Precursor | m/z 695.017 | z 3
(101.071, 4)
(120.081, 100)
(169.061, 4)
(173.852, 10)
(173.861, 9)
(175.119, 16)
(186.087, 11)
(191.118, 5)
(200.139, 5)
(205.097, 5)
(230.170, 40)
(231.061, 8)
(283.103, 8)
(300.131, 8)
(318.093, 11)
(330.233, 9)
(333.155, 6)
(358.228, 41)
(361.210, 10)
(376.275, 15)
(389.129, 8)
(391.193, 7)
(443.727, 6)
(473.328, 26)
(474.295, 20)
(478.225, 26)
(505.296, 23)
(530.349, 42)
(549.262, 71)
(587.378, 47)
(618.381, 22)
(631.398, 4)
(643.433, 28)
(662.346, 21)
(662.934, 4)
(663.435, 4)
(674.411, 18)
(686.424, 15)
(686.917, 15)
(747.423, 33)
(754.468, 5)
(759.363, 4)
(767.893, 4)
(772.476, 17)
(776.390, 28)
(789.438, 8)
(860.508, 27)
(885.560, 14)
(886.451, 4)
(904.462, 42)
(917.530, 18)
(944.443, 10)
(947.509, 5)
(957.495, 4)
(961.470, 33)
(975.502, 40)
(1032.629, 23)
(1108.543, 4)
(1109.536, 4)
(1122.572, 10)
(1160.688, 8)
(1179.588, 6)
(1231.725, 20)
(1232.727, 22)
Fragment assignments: 175.119: y1 +R, 391.193: y3 +SE, 478.225: y4 +S, 549.262: y5 +A, 662.346: y6 +I, 776.390: y7 +N, 961.470: y9 +GQ, 1108.543: y10 +F, 361.210: b1 +(tmt)-M, 474.295: b2 +L, 587.378: b3 +I, 674.411: b4 +S, 789.438: b5 +N(deam), 904.462: b6 +D, 975.502: b7 +A, 1122.572: b8 +F, 1179.588: b9 +G, 759.363: y7-NH3, 443.727: y8-H2O++, 944.443: y9-NH3, 886.451: b6-H2O, 957.495: b7-H2O, 947.509: a7, 186.087: internal GQ, 205.097: internal FG, 231.061: internal N(deam)D, 300.131: internal GQN, 318.093: internal SN(deam)D, 333.155: internal FGQ, 389.129: internal SN(deam)DA, 101.071: imm. Q, 120.081: imm. F, 230.170: intact tag
Leading candidate: (tmt)-MLISN(deam)DAFGQNIASSER
How sure: 99%
Theoretical neutral mass: 2082.0255 Da
Share of listed intensity explained: 57%
Bond coverage: 15 of 16
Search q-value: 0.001
From protein: FprA family A-type flavoprotein (DQK91_13865, A0A6P1ZEH7)
Location: 162-178
Protein's organism: Oceanidesulfovibrio marinus
Measured neutral mass: 2082.029 Da
Order not shown by the fragments: S15-E16

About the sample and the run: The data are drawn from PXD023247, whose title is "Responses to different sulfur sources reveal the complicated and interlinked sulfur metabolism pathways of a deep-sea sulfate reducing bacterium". This sample is of Oceanidesulfovibrio marinus origin. Recorded for this sample: run type: fraction series; strain: CS1; material: cells. Proteins were digested with trypsin. Data were collected with HCD fragmentation on Q Exactive Plus.